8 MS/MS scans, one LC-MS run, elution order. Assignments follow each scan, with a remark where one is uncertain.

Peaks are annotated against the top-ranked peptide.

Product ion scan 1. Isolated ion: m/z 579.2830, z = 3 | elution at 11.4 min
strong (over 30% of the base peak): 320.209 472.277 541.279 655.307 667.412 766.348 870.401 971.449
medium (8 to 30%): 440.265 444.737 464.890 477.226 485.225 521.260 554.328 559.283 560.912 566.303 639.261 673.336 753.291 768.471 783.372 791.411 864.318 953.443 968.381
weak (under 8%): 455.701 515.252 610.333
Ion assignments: 753.291 y6; 968.381 y8; 554.328 b5; 667.412 b6; 783.372 y7-H3PO4; 864.318 y7-NH3; 870.401 y8-H3PO4; 971.449 y9-H3PO4
ID: KKEPAITSQNS[Phospho]PEAR [90%]
Bonds covered: 4 of 14
Precursor neutral mass: 1734.827 Da

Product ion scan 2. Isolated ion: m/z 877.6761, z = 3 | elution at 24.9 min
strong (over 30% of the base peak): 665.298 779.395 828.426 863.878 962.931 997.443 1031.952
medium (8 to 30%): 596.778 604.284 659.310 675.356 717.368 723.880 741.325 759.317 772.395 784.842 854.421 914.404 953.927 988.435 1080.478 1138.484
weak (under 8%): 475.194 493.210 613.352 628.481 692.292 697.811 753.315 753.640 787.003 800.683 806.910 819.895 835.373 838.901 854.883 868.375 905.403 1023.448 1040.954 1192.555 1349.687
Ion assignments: 604.284 y5; 717.368 y6; 854.421 y7; 1192.555 y11; 596.778 y11++; 697.811 y13++; 741.325 y14++; 784.842 y15++; 835.373 y16++; 863.878 y17++; 914.404 y18++; 962.931 y19++; 1138.484 y22++; 759.317 y22+++; 854.883 y17-H2O++; 905.403 y18-H2O++; 953.927 y19-H2O++; 997.443 y20-H3PO4++; 1040.954 y21-H3PO4++
ID: SST[Phospho]PSS[Phospho]PTGTSSSDSGGHHIGWGER [40%]; else SS[Phospho]TPSS[Phospho]PTGTSSSDSGGHHIGWGER [25%]; else S[Phospho]STPSS[Phospho]PTGTSSSDSGGHHIGWGER [25%]
Precursor neutral mass: 2630.006 Da

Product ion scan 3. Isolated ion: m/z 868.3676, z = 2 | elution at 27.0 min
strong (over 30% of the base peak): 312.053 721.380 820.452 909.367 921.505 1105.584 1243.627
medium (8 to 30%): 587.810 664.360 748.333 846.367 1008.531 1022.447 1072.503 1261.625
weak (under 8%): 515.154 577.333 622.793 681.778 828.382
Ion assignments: 577.333 y5; 664.360 y6; 721.380 y7; 820.452 y8; 921.505 y9; 1008.531 y10; 1105.584 y11; 587.810 y12-H3PO4++; 1261.625 y13-H3PO4
ID: ESC[Carbamidomethyl]SS[Phospho]PSTVGSSLTTR [95%]
Bonds covered: 7 of 15
Precursor neutral mass: 1734.721 Da

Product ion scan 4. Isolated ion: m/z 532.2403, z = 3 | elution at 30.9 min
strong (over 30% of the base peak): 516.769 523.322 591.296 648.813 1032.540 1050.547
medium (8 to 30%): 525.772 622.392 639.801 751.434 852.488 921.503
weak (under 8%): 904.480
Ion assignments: 523.322 y4; 622.392 y5; 751.434 y6; 852.488 y7; 921.503 y8-H3PO4; 1050.547 y9-H3PO4; 525.772 y9-H3PO4++; 591.296 y10-H3PO4++; 648.813 y11-H3PO4++
ID: TVDMES[Phospho]TEVFTKK [95%]
Bonds covered: 4 of 12
Precursor neutral mass: 1593.699 Da

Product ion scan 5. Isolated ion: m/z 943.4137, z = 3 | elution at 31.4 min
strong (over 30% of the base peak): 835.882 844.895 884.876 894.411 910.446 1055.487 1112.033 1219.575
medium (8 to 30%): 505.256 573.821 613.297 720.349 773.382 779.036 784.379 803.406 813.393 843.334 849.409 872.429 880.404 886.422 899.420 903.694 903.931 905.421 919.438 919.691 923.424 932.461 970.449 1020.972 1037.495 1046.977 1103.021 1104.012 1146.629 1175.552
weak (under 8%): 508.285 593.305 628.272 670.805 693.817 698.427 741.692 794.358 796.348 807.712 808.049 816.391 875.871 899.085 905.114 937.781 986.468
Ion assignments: 508.285 y4; 505.256 y8++; 613.297 y10++; 670.805 y11++; 784.379 y13++; 970.449 y16++; 1020.972 y17++; 1055.487 y18-H3PO4++; 1112.033 y19-H3PO4++; 1219.575 y21-H3PO4++
ID: YESQLS[Phospho]TNEEKVDTDDRTEGYLR [95%]
Bonds covered: 7 of 22
Precursor neutral mass: 2827.219 Da

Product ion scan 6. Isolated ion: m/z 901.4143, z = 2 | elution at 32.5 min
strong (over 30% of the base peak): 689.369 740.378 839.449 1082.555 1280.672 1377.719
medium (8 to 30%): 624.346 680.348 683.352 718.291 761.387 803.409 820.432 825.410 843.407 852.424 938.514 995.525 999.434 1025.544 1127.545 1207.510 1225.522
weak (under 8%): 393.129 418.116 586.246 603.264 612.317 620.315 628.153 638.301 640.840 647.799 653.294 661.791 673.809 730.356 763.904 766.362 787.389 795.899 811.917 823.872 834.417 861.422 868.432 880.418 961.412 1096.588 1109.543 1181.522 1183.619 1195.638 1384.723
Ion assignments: 624.346 y6; 825.410 y8; 995.525 y10; 1082.555 y11; 1195.638 y12; 852.424 prec-H3PO4++
ID: NS[Phospho]PNNISGISNPPGTPR [90%]
Bonds covered: 5 of 16
Precursor neutral mass: 1800.814 Da

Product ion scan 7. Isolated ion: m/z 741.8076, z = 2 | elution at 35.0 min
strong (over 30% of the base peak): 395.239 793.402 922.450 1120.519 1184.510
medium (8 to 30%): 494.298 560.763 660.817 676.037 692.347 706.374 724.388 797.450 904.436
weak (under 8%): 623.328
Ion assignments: 494.298 y4; 623.328 y5; 724.388 y6; 706.374 y6-H2O; 793.402 y7-H3PO4; 922.450 y8-H3PO4; 1184.510 y10-H3PO4
ID: TVDM[Oxidation]ES[Phospho]TEVFTK [85%]; else TVDM[Oxidation]EST[Phospho]EVFTK [10%]
Bonds covered: 3 of 11
Precursor neutral mass: 1481.601 Da

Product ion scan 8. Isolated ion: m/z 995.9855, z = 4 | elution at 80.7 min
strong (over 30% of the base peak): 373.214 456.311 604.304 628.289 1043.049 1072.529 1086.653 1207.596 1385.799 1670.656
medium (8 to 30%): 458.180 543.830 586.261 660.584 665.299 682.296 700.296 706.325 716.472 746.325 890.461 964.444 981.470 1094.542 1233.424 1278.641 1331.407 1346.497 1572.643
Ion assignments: 456.311 y4; 716.472 y6; 1086.653 y10; 543.830 y10++; 1385.799 y13; 1043.049 y19++; 604.304 b5; 1670.656 b14; 1572.643 b14-H3PO4; 586.261 int PNMDK
ID: ILLPS[Phospho]FQDSEDDDDILPNMDKNPTTPSSVIFPLVK [30%]; else ILLPSFQDS[Phospho]EDDDDILPNMDKNPTTPSSVIFPLVK [30%]
Precursor neutral mass: 3979.913 Da

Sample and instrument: Origin (species): Homo sapiens. Recorded for this sample: strain: P31/FUJ; material: acute myeloid leukaemia cell line cells; health: acute myeloid leukaemia; treatment: cytarabine; dose: 2 µM; time: 6 h; extract: phosphopeptide enrichment (TiO2). Proteolysis: trypsin. Instrument = Q Exactive.